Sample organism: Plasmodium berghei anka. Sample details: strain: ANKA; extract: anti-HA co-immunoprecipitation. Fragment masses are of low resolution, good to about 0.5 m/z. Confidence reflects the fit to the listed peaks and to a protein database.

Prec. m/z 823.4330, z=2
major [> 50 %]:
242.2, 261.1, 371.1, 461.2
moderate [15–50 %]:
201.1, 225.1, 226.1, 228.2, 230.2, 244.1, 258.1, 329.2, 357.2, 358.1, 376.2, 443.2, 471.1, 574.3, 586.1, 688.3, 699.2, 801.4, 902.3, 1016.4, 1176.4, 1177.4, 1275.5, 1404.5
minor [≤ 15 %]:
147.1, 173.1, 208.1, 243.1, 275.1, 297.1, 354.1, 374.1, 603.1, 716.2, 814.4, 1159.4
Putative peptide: LQEVC[Carbamidomethyl]NTINISINK (near certain, 99%)
Theoretical neutral mass: 1644.8505 Da
Error: +0.6 ppm
Bond coverage: 12 of 13
Residues the ladder does not order: L1-Q2
Annotated peaks: 242.2 is b2; 371.1 is b3; 461.2 is y4; 261.1 is y2; 1176.4 is y10; 688.3 is y6; 225.1 is b2-NH3; 1404.5 is y12; 1275.5 is y11; 801.4 is y7; 574.3 is y5; 1016.4 is y9; 244.1 is y2-NH3; 902.3 is y8; 357.2 is y3-NH3; 1177.4 is y10 isotope; 374.1 is y3; 354.1 is b3-NH3; 147.1 is y1; 814.4 is precursor-H2O++; 716.2 is a6